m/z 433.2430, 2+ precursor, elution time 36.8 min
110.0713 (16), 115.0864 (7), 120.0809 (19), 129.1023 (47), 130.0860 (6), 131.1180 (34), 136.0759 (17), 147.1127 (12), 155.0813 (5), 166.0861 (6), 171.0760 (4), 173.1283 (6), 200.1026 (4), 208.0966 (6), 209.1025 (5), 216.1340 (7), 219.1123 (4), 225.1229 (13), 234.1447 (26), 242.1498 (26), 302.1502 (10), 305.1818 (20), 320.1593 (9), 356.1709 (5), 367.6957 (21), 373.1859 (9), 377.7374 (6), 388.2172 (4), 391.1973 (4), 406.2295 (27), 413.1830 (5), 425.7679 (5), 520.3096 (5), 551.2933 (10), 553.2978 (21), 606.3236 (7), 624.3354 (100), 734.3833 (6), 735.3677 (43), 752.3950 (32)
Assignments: 624.3354 y6, 129.1023 y1-H2O, 735.3677 y7-NH3, 752.3950 y7, 406.2295 y4, 242.1498 b2, 234.1447 y2, 367.6957 y7-H2O++, 553.2978 y5, 305.1818 y3, 120.0809 immonium F, 225.1229 b2-NH3, 147.1127 y1, 302.1502 int AFT-H2O, 320.1593 int AFT, 216.1340 y2-H2O, 606.3236 y6-H2O, 130.0860 y1-NH3, 734.3833 y7-H2O, 219.1123 int AF, 388.2172 y4-H2O, 200.1026 int QA, 391.1973 int AFTA
Assignment: IQAFTASK - high
Calculated mass: 864.4705 Da; Error: +1.1 ppm; Share of listed intensity explained: 76%; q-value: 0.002; Protein's organism: Homo sapiens; Order not shown by the fragments: none

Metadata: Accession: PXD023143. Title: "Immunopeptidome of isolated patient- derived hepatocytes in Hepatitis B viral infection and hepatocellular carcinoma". The sample derives from Homo sapiens. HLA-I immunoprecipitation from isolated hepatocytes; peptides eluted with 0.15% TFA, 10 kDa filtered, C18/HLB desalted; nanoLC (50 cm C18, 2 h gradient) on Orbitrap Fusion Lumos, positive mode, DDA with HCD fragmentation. The peptides went into the measurement without being digested by a protease. Instrument used: Orbitrap Fusion Lumos. Fragmentation used: HCD.